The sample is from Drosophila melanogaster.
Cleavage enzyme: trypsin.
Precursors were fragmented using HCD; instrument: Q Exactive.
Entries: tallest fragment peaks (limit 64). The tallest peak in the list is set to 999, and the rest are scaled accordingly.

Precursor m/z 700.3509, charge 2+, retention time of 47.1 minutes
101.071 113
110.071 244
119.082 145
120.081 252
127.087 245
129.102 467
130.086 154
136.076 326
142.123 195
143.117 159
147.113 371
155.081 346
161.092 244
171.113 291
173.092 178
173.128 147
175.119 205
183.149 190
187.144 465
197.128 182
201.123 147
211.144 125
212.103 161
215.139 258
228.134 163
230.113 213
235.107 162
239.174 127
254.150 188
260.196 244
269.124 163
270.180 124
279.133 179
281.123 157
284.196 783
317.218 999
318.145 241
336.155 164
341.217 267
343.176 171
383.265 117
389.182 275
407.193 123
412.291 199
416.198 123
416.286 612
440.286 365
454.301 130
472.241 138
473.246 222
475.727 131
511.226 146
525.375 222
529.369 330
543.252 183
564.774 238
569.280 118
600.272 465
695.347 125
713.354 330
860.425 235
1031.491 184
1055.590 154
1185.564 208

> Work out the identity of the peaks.
161.092: y2 +AA
543.252: y6
600.272: y7 +G
713.354: y8 +I
860.425: y9 +F
1031.491: y11 +GN
564.774: y12++ +P
1185.564: y13 +G
215.139: b2 +IT
695.347: y8-H2O
197.128: b2-H2O
254.150: b3-H2O
187.144: a2
212.103: internal-GPG
230.113: internal-GTA
269.124: internal-PGN
110.071: imm H
120.081: imm F

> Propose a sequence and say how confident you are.
ITGPGNFIGHSGTAA
Certainty: 0.99

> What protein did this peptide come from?
FACT complex subunit Ssrp1 (Ssrp, Q05344), residues 326 to 340.

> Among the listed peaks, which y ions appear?
y2, y6, y7, y8, y9, y11, y12 and y13.

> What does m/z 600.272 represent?
Peak at m/z 600.272, assigned y7: the last 7 residues (GHSGTAA), charge 1+.

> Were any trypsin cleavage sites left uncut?
It has none.